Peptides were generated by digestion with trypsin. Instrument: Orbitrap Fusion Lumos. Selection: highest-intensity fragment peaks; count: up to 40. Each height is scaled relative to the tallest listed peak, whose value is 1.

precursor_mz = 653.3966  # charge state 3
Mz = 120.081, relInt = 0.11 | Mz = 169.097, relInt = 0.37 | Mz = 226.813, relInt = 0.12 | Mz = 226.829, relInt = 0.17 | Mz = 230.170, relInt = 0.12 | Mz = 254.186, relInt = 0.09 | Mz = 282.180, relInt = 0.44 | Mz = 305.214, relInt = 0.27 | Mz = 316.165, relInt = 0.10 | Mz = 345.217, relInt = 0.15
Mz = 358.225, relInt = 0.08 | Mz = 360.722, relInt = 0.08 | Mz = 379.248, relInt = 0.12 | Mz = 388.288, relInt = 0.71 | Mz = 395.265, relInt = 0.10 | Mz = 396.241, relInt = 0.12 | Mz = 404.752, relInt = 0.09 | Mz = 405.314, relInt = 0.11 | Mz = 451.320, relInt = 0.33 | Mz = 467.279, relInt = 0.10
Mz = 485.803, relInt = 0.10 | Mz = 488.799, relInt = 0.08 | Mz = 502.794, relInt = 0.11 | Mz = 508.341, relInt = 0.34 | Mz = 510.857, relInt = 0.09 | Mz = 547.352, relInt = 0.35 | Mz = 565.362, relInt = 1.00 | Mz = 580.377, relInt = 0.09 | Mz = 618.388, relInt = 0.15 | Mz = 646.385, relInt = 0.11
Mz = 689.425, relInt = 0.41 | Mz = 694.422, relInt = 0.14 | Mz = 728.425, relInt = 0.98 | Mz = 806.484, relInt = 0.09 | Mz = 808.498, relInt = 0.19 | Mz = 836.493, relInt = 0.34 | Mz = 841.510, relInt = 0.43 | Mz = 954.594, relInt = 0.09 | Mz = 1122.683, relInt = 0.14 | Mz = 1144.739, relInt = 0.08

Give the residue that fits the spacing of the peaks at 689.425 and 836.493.
That is a gap of 147.068, so it matches phenylalanine (F) (residue mass 147.068).

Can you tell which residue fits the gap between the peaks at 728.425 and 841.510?
It works out to 113.085, which fits leucine or isoleucine (L/I) (residue mass 113.084).

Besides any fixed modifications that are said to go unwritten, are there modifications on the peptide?
Yes. On the peptide: a TMTpro tag on K4 and a TMTpro tag on K13.

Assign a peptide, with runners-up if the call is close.
AANK[TMTpro]FPAIIYGGK[TMTpro]
Match probability: 99%

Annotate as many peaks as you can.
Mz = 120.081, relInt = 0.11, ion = Imm-F | Mz = 169.097, relInt = 0.37, ion = int. PA | Mz = 226.813, relInt = 0.12, ion = ? | Mz = 226.829, relInt = 0.17, ion = ? | Mz = 230.170, relInt = 0.12, ion = ? | Mz = 254.186, relInt = 0.09, ion = ? | Mz = 282.180, relInt = 0.44, ion = int. PAI | Mz = 305.214, relInt = 0.27, ion = whole tag | Mz = 316.165, relInt = 0.10, ion = int. FPA | Mz = 345.217, relInt = 0.15, ion = b4 2+
Mz = 358.225, relInt = 0.08, ion = ? | Mz = 360.722, relInt = 0.08, ion = ? | Mz = 379.248, relInt = 0.12, ion = ? | Mz = 388.288, relInt = 0.71, ion = ? | Mz = 395.265, relInt = 0.10, ion = int. PAII | Mz = 396.241, relInt = 0.12, ion = ? | Mz = 404.752, relInt = 0.09, ion = ? | Mz = 405.314, relInt = 0.11, ion = ? | Mz = 451.320, relInt = 0.33, ion = y1 | Mz = 467.279, relInt = 0.10, ion = b6 2+
Mz = 485.803, relInt = 0.10, ion = ? | Mz = 488.799, relInt = 0.08, ion = ? | Mz = 502.794, relInt = 0.11, ion = b7 2+ | Mz = 508.341, relInt = 0.34, ion = y2 | Mz = 510.857, relInt = 0.09, ion = ? | Mz = 547.352, relInt = 0.35, ion = y3-H2O | Mz = 565.362, relInt = 1.00, ion = y3 | Mz = 580.377, relInt = 0.09, ion = int. K[TMTpro]F | Mz = 618.388, relInt = 0.15, ion = int. ANK[TMTpro] | Mz = 646.385, relInt = 0.11, ion = ?
Mz = 689.425, relInt = 0.41, ion = b4 | Mz = 694.422, relInt = 0.14, ion = int. NK[TMTpro]F | Mz = 728.425, relInt = 0.98, ion = y4 | Mz = 806.484, relInt = 0.09, ion = ? | Mz = 808.498, relInt = 0.19, ion = a5 | Mz = 836.493, relInt = 0.34, ion = b5 | Mz = 841.510, relInt = 0.43, ion = y5 | Mz = 954.594, relInt = 0.09, ion = y6 | Mz = 1122.683, relInt = 0.14, ion = y8 | Mz = 1144.739, relInt = 0.08, ion = ?

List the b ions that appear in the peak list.
b4, b5, b6 and b7.

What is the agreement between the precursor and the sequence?
Theoretical m/z = 653.3955, thus error = +1.7 ppm.